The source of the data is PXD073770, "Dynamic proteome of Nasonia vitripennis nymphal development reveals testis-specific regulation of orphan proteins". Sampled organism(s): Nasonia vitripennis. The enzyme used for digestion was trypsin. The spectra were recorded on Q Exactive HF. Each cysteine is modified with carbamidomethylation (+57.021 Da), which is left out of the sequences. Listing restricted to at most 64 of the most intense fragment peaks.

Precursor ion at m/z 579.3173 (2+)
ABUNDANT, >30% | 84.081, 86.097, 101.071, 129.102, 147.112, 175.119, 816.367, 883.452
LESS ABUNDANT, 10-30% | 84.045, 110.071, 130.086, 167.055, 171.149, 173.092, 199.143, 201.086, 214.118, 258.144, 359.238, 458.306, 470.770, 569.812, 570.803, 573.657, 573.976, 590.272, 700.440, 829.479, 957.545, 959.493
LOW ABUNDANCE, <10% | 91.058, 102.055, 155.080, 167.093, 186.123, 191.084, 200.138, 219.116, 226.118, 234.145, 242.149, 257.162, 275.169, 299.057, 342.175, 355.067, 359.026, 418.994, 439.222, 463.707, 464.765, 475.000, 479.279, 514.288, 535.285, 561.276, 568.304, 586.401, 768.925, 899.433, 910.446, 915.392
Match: AEQENKVALR
ID confidence: almost certain, 99%
PTMs: none
Elemental formula: C48H84N16O17
Precursor error: +0.0 ppm
Intensity explained: 37%
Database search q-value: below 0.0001
Observed mass: 1156.620 Da
Order not fixed by the main ion series: A1-E2, A8-L9
What each peak is: 84.045: immonium E-H2O, 84.081: immonium K-NH3, 86.097: immonium L/I, 101.071: immonium Q, 102.055: immonium E, 173.092: a2, 175.119: y1, 201.086: b2, 359.238: y3, 458.306: y4, 470.770: y8-NH3++, 479.279: y8++, 535.285: y9-NH3++, 570.803: p-NH3++, 586.401: y5, 700.440: y6, 829.479: y7, 957.545: y8